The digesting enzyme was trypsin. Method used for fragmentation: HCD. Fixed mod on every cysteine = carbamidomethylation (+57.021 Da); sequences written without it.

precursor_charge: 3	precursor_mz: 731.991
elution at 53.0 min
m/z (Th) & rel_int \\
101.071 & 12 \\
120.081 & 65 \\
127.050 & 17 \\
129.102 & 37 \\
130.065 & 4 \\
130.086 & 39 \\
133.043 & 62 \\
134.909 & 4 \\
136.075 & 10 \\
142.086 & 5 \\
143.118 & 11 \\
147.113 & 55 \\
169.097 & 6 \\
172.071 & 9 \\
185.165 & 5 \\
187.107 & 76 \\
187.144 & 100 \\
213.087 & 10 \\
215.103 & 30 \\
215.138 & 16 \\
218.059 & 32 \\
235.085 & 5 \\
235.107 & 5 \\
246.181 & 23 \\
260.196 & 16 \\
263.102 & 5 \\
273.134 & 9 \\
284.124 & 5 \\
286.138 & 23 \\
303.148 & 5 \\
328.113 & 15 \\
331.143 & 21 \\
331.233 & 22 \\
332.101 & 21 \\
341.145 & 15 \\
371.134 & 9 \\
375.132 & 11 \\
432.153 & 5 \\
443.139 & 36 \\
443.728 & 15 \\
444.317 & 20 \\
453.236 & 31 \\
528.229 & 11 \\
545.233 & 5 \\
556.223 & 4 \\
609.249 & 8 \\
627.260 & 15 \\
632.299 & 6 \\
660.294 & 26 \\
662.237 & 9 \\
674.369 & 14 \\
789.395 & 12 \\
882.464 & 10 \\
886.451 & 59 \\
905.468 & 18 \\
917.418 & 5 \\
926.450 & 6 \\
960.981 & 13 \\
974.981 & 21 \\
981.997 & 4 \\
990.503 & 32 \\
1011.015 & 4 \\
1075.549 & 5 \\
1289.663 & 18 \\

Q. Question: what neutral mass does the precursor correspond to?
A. M = (m/z − 1.00728) × 3 = 2192.951 Da.

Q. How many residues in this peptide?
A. 20 residues in total.

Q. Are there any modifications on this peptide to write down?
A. The answer is no.

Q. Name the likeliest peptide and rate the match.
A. DVCGLCGNFNGNPDDDLALK
Probability correct: 99%
Other possibilities: nothing close

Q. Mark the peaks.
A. a2 187.107, immonium F 120.081, immonium C(cam) 133.043, y8 886.451, y1 147.113, y1-NH3 130.086, y1-H2O 129.102, int. PDDD 443.139, b2 215.103, y3 331.233, int. CGL 331.143, int. CGN 332.101, y4 444.317, y2 260.196, int. PDD 328.113, y8++ 443.728, int. PDDDLA 627.260, y6 674.369, y7 789.395, b3 375.132, b4 432.153, b5 545.233, int. PDDDL 556.223

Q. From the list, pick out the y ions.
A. y1, y2, y3, y4, y6, y7 and y8.

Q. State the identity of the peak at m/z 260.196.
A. The peak at m/z 260.196 belongs to y2, i.e. the last 2 residues (LK), charge 1+.